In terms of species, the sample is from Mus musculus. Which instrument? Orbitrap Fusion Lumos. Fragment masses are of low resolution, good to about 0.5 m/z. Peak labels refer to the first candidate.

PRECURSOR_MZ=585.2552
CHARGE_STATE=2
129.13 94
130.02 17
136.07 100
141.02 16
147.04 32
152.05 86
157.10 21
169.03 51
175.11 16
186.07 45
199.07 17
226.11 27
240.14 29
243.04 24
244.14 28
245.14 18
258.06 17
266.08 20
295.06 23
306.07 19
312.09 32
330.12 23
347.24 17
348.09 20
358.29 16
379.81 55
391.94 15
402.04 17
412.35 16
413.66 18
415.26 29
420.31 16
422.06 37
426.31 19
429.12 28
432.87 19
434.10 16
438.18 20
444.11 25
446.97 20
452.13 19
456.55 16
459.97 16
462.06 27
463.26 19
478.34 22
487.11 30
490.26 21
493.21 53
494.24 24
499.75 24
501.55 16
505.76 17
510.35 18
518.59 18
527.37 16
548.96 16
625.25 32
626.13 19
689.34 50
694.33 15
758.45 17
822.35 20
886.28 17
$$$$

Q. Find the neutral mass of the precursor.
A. 1168.496 Da, where the mass equals 2 times (m/z − 1.00728).

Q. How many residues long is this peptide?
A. The peptide has 11 residues.

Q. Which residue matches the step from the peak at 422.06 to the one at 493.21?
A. Taking the difference yields 71.15, in agreement with alanine (A), residue mass 71.04.

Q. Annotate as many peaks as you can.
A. 147.04 = y1 | 422.06 = y3 | 493.21 = y4 | 689.34 = y6 | 186.07 = b2 | 243.04 = b3 | 129.13 = y1-18 | 258.06 = y2-17 | 379.81 = y7-98^2+ | 169.03 = b2-17 | 226.11 = b3-17 | 494.24 = y4 isotope

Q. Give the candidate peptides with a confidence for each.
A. GQGAS(ph)PVAM(ox)QK, 99%

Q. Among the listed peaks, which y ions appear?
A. y1, y3, y4 and y6.